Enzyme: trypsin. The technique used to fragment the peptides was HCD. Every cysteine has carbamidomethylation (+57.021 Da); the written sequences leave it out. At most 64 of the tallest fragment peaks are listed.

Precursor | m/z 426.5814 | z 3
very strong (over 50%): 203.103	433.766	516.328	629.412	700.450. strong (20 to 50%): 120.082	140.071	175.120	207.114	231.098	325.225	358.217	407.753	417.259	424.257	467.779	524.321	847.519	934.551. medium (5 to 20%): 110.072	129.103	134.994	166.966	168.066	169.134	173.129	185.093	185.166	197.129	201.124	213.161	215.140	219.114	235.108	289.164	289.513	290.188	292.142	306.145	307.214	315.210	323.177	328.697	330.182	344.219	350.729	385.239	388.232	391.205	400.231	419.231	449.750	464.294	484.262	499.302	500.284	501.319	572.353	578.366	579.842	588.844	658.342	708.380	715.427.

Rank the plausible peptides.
{"TELSFALVNRK": "99%"}

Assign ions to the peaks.
120.082: F immonium
129.103: y1-18
173.129: int(LS-28)
185.166: int(LV-28)
201.124: int(LS)
203.103: a2
207.114: int(SF-28)
213.161: int(LV)
219.114: int(FA)
231.098: b2
235.108: int(SF)
306.145: int(SFA)
315.210: y5(2+)
350.729: y6(2+)
400.231: y3-17
417.259: y3
419.231: int(LSFA)
467.779: y8(2+)
499.302: y4-17
516.328: y4
524.321: y9(2+)
579.842: y10-18(2+)
588.844: y10(2+)
629.412: y5
700.450: y6
847.519: y7
934.551: y8

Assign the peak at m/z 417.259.
At m/z 417.259: y3, corresponding to the last 3 residues (NRK), charge 1+.